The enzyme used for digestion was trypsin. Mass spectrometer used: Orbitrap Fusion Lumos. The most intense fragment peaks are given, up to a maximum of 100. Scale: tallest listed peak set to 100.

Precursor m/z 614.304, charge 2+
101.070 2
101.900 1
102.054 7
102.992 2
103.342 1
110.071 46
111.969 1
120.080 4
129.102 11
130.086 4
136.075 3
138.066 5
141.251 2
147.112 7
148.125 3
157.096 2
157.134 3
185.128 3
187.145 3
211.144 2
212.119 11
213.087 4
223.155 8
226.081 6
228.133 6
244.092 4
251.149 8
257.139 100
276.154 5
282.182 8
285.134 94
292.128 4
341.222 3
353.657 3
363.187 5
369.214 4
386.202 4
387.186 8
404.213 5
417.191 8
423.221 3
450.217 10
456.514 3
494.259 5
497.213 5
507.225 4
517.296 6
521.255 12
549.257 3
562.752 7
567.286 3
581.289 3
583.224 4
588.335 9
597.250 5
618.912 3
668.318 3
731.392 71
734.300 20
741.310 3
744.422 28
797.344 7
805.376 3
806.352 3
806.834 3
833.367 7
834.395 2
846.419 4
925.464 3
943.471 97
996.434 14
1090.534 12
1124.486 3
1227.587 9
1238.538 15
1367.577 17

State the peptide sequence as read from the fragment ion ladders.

In neutral form, the 2+ precursor at m/z 614.304 has a mass of 1226.593 Da.

y series, read from the C-terminus, starting from water plus a proton (19.018):
y1 147.112: +128.094 = K
y2 276.154: +129.042 = E
y3 363.187: +87.033 = S
y4 450.217: +87.030 = S
y5 521.255: +71.038 = A
y7 731.392: +210.137 = a mass that would fit L/I + P
y8 846.419: +115.027 = D
y9 943.471: +97.052 = P
y10 1090.534: +147.063 = F
Subtract the last y ion from the whole peptide (MH+): 137.07 = H

From the N-terminus, the b series, with one proton (1.007) as its origin:
b2 285.134: +284.127 = a mass that would fit F + H
b4 497.213: +212.079 = a mass that would fit D + P

Reading, N- to C-terminus: HFPD[210.137]ASSEK (unresolved stretches are given as masses).

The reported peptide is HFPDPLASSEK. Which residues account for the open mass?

210.137 = PL (calculated 210.137)
Total: 1226.593 Da calculated, 1226.593 Da from the precursor.

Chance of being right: 99%
Peak annotations:
102.05 → Imm-E
110.07 → Imm-H
120.08 → Imm-F
129.10 → y1-H2O
130.09 → y1-NH3
147.11 → y1
157.13 → LA-CO internal
185.13 → LA internal
211.14 → PL internal
213.09 → PD internal
257.14 → a2
276.15 → y2
282.18 → PLA internal
285.13 → b2
363.19 → y3
369.21 → PLAS internal
423.22 → PDPL internal
450.22 → y4
494.26 → PDPLA internal
497.21 → b4
521.26 → y5
581.29 → PDPLAS internal
731.39 → y7
846.42 → y8
925.46 → y9-H2O
943.47 → y9
1090.53 → y10